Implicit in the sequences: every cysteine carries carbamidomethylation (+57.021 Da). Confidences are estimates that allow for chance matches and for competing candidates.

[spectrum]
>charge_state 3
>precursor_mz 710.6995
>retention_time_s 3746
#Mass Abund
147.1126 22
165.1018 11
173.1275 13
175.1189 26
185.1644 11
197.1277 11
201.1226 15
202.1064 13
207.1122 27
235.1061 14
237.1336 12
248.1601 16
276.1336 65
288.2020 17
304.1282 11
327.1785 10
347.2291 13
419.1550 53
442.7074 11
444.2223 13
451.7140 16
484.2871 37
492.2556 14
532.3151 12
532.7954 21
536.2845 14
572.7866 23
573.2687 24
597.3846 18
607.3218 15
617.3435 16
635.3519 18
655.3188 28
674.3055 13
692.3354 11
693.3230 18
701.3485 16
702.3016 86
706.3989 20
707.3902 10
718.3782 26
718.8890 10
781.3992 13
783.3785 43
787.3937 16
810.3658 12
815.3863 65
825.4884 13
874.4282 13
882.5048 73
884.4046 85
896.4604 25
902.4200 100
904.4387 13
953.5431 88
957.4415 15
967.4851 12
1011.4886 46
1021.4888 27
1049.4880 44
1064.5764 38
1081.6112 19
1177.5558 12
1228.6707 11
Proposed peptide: ARTDEELSFQAGDLLHVTK
How sure: 0.99
Formula: C92H148N26O32 | Intensity explained: 62% | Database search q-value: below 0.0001
Fragment matches: b8 (902.42), y9 (953.54), b6 (702.30), b8-H2O (884.40), y8 (882.50), b7 (815.39), internal-FQ (276.13), b9 (1049.49), y10-NH3 (1064.58), y4 (484.29), internal-SF-CO (207.11), a9 (1021.49), b5 (573.27), y1 (147.11), y10-NH3++ (532.80), y10 (1081.61), y2 (248.16), a7 (787.39), b8++ (451.71), internal-LS (201.12), internal-SF (235.11), internal-LS-CO (173.13), b4 (444.22), a8 (874.43), y3 (347.23), y7 (825.49), internal-HV (237.13), b10 (1177.56), b8-H2O++ (442.71), b3++ (165.10), y11 (1228.67)

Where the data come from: The sample is from Mus musculus. Recorded for this sample: strain: C57BL/6; material: jejunum enterocytes. Digestion of the proteins employed trypsin. The experiment used HCD for fragmentation.